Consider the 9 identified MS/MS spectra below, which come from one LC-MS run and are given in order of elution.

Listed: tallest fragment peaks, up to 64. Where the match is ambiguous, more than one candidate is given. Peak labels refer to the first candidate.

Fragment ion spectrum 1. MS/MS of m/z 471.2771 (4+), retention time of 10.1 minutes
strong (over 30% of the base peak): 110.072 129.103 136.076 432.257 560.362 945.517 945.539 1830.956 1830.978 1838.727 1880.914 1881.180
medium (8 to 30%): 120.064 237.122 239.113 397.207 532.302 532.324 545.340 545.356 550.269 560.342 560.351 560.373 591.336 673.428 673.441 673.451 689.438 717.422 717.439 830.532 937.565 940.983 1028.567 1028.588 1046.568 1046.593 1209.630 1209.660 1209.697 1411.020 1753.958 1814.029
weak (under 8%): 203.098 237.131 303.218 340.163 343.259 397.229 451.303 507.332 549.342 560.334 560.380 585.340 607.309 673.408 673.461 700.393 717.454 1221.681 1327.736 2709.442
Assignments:
303.218,y2 +RK
432.257,y3 +E
560.351,y4 +K
673.441,y5 +I
937.565,y7 +TY
549.342,b4
717.422,b6 +PA
830.532,b7 +L
945.539,b8 +D
1046.593,b9 +T
1209.660,b10 +Y
129.103,y1-H2O
532.302,b4-NH3
700.393,b6-NH3
1028.567,b9-H2O
689.438,a6
397.207,internal PALD
110.072,imm. H
136.076,imm. Y
Best match: RRVHPALDTYIKERK
Conf.: 0.99
Bonds covered: 9 of 14
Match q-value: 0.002
Precursor neutral mass: 1881.079 Da

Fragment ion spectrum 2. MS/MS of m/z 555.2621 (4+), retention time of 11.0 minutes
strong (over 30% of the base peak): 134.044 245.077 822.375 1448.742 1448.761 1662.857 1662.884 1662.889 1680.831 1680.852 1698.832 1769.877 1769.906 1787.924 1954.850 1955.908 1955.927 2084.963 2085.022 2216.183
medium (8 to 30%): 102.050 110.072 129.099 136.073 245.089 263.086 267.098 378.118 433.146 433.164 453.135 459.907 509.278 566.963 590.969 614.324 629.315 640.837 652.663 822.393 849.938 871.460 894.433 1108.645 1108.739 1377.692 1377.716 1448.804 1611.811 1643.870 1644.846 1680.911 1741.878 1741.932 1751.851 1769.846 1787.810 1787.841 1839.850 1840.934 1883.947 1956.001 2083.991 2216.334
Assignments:
134.044,y1 +D
263.086,y2 +E
378.118,y3 +D
1448.742,b14
1611.811,b15 +Y
1698.832,b16 +S
849.938,b16^2
566.963,b16^3
1769.877,b17 +A
1840.934,b18 +A
614.324,b18^3
1955.927,b19 +D
652.663,b19^3
2084.963,b20 +E
245.077,y2-H2O
1680.831,b16-H2O
1751.851,b17-H2O
1741.878,a17
136.073,imm. Y
Best match: APGGGGKRYRAVYDYSAADED
Conf.: 0.90
Bonds covered: 7 of 20
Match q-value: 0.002
Precursor neutral mass: 2217.019 Da

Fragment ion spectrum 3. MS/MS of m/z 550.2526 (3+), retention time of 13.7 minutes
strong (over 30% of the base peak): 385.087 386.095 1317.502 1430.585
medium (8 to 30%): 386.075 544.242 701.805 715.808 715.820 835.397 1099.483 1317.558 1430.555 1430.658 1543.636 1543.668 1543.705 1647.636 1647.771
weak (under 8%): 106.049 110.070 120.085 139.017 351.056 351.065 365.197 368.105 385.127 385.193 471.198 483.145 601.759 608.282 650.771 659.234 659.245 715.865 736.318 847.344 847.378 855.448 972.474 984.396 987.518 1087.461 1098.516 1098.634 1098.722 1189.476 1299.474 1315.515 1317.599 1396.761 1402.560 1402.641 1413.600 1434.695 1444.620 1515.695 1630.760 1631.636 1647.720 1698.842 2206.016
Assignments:
106.049,y1 +S
471.198,b4
736.318,b6 +HQ
835.397,b7 +V
972.474,b8 +H
1087.461,b9 +D
544.242,b9^2
601.759,b10^2 +D
1317.502,b11 +D
659.245,b11^2
1430.585,b12 +L
715.808,b12^2
1543.705,b13 +L
1444.620,y12-H2O
1515.695,y13-H2O
1299.474,b11-H2O
650.771,b11-NH3^2
1413.600,b12-NH3
365.197,internal HQV
483.145,internal HDDD
110.070,imm. H
Best match: DAFHHQVHDDDLLS
Conf.: 0.99
Bonds covered: 9 of 13
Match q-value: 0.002
Precursor neutral mass: 1647.736 Da

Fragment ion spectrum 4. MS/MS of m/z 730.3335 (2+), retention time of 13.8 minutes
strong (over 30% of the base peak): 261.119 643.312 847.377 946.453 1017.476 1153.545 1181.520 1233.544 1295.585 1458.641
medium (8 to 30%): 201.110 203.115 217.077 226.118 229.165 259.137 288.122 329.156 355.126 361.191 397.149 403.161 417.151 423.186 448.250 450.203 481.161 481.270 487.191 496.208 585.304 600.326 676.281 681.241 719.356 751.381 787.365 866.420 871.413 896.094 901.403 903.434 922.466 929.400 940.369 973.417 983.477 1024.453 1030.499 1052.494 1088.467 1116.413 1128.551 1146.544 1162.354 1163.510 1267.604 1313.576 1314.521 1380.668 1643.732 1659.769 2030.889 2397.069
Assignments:
261.119,y2 +NQ
847.377,y6
946.453,y7 +V
1017.476,y8 +A
1146.544,y9 +E
1233.544,y10 +S
1313.576,b11
929.400,y7-NH3
496.208,b5-H2O
751.381,b7-H2O
866.420,b8-H2O
1052.494,b9-H2O
1181.520,b10-H2O
1295.585,b11-H2O
288.122,internal SEA
Best match: EPSEAVRDWENQ
Conf.: 0.99
Bonds covered: 7 of 11
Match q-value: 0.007
Precursor neutral mass: 1458.652 Da

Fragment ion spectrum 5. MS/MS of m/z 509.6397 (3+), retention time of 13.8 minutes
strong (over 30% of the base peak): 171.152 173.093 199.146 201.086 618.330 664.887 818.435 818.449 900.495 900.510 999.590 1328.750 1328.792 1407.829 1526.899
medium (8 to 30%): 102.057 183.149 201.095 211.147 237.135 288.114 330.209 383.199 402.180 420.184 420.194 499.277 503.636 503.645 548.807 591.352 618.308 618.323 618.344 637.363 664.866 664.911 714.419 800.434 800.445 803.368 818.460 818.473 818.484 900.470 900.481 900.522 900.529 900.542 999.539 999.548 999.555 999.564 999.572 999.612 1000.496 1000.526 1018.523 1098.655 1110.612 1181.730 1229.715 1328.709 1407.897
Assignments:
330.209,y3 +PLT
1229.715,y11
1328.750,y12 +V
664.887,y12^2
714.419,y13^2 +V
199.146,b2 +VV
1098.655,b10
1407.829,b13 +VPL
102.057,y1-H2O
171.152,a2
503.636,parent-H2O^3
1526.899,parent
Best match: VVVLNRSSKDVPLT
Conf.: 0.90
Bonds covered: 6 of 13
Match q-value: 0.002
Precursor neutral mass: 1525.897 Da

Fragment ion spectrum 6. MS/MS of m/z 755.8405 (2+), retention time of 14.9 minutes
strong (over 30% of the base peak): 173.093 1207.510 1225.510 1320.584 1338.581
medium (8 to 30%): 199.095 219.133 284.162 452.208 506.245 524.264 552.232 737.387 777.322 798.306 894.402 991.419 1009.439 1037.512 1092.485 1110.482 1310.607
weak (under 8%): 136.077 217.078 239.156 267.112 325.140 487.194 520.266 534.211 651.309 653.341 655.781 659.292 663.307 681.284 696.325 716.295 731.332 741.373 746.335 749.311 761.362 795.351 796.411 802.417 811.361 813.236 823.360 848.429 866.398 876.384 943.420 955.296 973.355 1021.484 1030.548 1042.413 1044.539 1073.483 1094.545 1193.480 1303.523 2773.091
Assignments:
173.093,y2 +PG
552.232,b5
681.284,b6 +E
795.351,b7 +N
894.402,b8 +V
1009.439,b9 +D
1110.482,b10 +T
1225.510,b11 +D
1338.581,b12 +L
534.211,b5-H2O
777.322,b7-H2O
876.384,b8-H2O
991.419,b9-H2O
1092.485,b10-H2O
1207.510,b11-H2O
1320.584,b12-H2O
866.398,a8
1310.607,a12
267.112,internal HE
Best match: EGDIHENVDTDLPG
Conf.: 0.99
Bonds covered: 8 of 13
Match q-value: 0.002
Precursor neutral mass: 1509.666 Da

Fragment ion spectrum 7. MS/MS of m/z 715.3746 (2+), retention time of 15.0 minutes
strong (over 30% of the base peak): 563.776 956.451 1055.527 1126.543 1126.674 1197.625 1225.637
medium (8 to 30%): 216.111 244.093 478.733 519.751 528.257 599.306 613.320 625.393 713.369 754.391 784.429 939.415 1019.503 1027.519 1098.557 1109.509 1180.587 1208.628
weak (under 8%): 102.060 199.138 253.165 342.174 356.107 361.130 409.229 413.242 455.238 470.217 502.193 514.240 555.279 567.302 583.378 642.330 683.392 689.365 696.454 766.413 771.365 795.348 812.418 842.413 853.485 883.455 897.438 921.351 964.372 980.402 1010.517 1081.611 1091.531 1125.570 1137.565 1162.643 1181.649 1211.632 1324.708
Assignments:
244.093,b2 +NE
502.193,b4 +EE
771.365,b6 +IR
842.413,b7 +A
956.451,b8 +N
478.733,b8^2
1055.527,b9 +V
528.257,b9^2
1126.543,b10 +A
563.776,b10^2
1225.637,b11 +V
613.320,b11^2
1324.708,b12 +V
356.107,b3-NH3
939.415,b8-NH3
470.217,b8-NH3^2
519.751,b9-NH3^2
1109.509,b10-NH3
555.279,b10-NH3^2
1208.628,b11-NH3
1027.519,a9
1098.557,a10
1197.625,a11
Best match: NEEEIRANVAVVS
Conf.: 0.99
Bonds covered: 9 of 12
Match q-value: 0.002
Precursor neutral mass: 1428.735 Da

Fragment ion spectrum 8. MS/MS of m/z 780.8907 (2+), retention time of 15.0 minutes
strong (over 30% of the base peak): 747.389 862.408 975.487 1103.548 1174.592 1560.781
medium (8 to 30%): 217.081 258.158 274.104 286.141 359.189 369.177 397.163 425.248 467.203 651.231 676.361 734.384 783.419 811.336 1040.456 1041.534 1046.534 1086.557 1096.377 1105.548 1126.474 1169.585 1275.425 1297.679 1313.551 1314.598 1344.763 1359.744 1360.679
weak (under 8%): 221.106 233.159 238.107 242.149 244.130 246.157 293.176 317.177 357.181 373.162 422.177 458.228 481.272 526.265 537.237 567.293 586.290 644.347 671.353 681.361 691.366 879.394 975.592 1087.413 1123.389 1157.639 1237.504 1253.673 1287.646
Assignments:
676.361,y6
747.389,y7 +A
862.408,y8 +D
975.487,y9 +L
1046.534,y10 +A
1103.548,y11 +G
1174.592,y12 +A
1287.646,y13 +L
644.347,y13^2
217.081,b2 +TD
274.104,b3 +G
458.228,b5 +LA
586.290,b7 +GA
1041.534,b11
1169.585,b12 +Q
1297.679,b13 +Q
1086.557,y11-NH3
369.177,b4-H2O
681.361,b8-H2O
734.384,b15-H2O^2
1560.781,parent
242.149,internal GLA
286.141,internal DGL
357.181,internal DGLA
Best match: TDGLAGALDARQQSTG
Conf.: 0.99
Bonds covered: 12 of 15
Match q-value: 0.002
Precursor neutral mass: 1559.767 Da

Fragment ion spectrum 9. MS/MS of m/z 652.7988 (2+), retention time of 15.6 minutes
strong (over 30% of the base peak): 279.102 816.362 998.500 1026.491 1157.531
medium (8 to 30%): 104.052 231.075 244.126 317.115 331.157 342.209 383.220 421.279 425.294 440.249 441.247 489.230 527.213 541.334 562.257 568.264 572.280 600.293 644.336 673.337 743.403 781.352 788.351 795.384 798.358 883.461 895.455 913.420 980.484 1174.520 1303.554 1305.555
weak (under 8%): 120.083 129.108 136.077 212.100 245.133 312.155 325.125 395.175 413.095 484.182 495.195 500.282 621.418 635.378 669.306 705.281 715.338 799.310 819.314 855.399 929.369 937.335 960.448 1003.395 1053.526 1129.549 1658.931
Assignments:
279.102,y2 +ME
489.230,y4 +PL
600.293,b6
816.362,b8 +SE
913.420,b9 +P
1026.491,b10 +L
1157.531,b11 +M
484.182,b5-NH3
669.306,b7-H2O
798.358,b8-H2O
799.310,b8-NH3
572.280,a6
788.351,a8
998.500,a10
1129.549,a11
244.126,internal GVS
104.052,imm. M
245.133,internal GVS iso1
Best match: DDGRGVSEPLME
Conf.: 0.90
Bonds covered: 5 of 11
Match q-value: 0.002
Precursor neutral mass: 1303.583 Da

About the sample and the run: This sample is of Homo sapiens origin. HLA-DQ-bound peptides were purified with an HLA-DQ-specific antibody from 16 HLA-homozygous B lymphoblastoid cell lines covering 14 frequent HLA-DQ molecules. The data were used to train and evaluate a peptide presentation predictor and to test whether trans-only HLA-DQ alpha/beta variants contribute to the HLA-DQ immunopeptidome. Each cell line's eluate was fractionated by reversed-phase HPLC, and each fraction was run separately. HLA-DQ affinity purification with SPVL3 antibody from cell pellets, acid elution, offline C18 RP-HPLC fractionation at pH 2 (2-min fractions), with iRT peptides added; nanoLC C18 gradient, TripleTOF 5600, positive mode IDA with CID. Sample conditions: run type: fraction series; strain: IHW09063; material: HLA-homozygous B lymphoblastoid cells; medium: RPMI with 15% fetal bovine serum and sodium pyruvate; extract: HLA-DQ-bound peptides (SPVL3 antibody affinity eluate); fraction: RP-HPLC fraction 18. No protease digestion was performed before the peptides were measured. Instrument = TripleTOF 5600.